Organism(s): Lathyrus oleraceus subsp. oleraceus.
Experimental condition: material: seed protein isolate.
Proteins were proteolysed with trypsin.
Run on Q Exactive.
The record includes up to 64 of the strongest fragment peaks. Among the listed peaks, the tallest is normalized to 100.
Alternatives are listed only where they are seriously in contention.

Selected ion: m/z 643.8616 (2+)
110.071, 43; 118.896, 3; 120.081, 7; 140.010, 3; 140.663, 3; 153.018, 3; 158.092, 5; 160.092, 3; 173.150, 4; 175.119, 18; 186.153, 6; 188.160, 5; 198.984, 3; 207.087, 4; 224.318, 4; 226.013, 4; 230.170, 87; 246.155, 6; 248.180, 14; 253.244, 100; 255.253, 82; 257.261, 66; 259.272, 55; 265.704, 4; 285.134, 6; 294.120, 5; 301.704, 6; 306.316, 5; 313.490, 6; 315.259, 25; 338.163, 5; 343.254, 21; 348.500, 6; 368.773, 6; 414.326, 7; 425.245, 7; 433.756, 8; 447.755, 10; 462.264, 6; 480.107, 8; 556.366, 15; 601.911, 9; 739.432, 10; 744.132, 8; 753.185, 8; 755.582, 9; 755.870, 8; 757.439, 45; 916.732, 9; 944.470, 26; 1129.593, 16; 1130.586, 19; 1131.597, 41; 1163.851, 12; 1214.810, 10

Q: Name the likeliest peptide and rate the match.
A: [TMT6plex]-IVNSNHFAR (very strong)

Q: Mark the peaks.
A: 110.071 Imm-H; 120.081 Imm-F; 158.092 y1-NH3; 175.119 y1; 230.170 tag ion; 246.155 y2; 315.259 a1; 343.254 b1; 414.326 a2; 447.755 b6 2+; 556.366 b3; 739.432 b5-H2O; 757.439 b5; 944.470 y8

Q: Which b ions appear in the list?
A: b1, b3, b5 and b6.